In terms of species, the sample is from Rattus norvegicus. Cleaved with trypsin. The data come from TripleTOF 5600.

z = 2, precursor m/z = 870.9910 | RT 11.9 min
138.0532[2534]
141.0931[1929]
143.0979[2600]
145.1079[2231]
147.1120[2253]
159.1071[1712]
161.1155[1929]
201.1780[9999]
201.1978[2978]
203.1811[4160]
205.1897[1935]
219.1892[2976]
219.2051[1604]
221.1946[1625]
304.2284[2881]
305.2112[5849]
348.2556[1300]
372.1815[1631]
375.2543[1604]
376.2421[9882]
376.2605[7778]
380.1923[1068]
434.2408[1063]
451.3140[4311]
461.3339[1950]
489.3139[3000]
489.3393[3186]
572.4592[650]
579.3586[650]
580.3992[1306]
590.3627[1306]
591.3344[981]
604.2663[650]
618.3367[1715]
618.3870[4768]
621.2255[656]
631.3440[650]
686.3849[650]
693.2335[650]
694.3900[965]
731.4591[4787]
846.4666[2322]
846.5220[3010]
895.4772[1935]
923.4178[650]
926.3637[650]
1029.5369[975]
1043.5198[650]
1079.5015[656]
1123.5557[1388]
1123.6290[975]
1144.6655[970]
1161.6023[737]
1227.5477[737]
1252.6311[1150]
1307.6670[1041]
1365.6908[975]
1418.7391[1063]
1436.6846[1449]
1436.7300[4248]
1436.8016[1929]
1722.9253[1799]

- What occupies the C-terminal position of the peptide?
  Lysine, symbol K.

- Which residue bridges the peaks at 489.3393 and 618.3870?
  Here the gap is 129.0477, a match for glutamate (E) with its residue mass of 129.0426.

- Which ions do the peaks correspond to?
  305.2112  cleaved tag
348.2556  a1
451.3140  y1
461.3339  a2
489.3393  b2
618.3870  b3
694.3900  y3
731.4591  b4
895.4772  y5
1029.5369  b7-H2O
1161.6023  b8
1252.6311  y8
1365.6908  y9

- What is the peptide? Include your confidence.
  #1 [iTRAQ8plex]-ALELDSNNEK[iTRAQ8plex] - near certain

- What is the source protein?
  Peptidyl-prolyl cis-trans isomerase FKBP4 (Fkbp4, Q9QVC8), residues 345 to 354.

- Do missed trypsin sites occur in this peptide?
  Zero missed sites.

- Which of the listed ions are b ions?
  b2, b3, b4 and b8.